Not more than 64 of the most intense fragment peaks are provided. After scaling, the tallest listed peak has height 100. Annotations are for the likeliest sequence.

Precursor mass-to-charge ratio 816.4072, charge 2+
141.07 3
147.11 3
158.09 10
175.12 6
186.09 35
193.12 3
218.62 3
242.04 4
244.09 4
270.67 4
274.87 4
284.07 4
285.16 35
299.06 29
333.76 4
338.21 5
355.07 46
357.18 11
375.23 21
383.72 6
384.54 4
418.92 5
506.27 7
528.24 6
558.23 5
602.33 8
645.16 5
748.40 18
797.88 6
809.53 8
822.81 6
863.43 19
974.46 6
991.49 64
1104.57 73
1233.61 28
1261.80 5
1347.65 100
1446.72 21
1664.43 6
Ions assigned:
y1 +R	175.12
y3 +SI	375.23
y4 +M	506.27
y6 +EL	748.40
y7 +D	863.43
y8 +Q	991.49
y9 +L	1104.57
y10 +E	1233.61
y11 +N	1347.65
y12 +V	1446.72
b2 +NA	186.09
b3 +V	285.16
b5 +NE	528.24
y5-NH3	602.33
y8-NH3	974.46
a2	158.09
internal NE	244.09
internal NEL	357.18
Proposed sequence: NAVNELQDELMSIR (99%)
Mods: none
Monoisotopic mass: 1630.7985 Da
Intensity explained: 74%
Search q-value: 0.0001
Species: Mus musculus
Observed mass: 1630.800 Da

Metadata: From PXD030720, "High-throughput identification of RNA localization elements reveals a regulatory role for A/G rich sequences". Sample organism: Mus musculus. Conditions of this sample: material: RNA pull-down eluate from differentiated neuronal cell lysate; extract: desthiobiotinylated RNA affinity purification. The protease used was trypsin. Spectrometer: Q Exactive HF. Note that fragments of known charge are reported as if singly charged.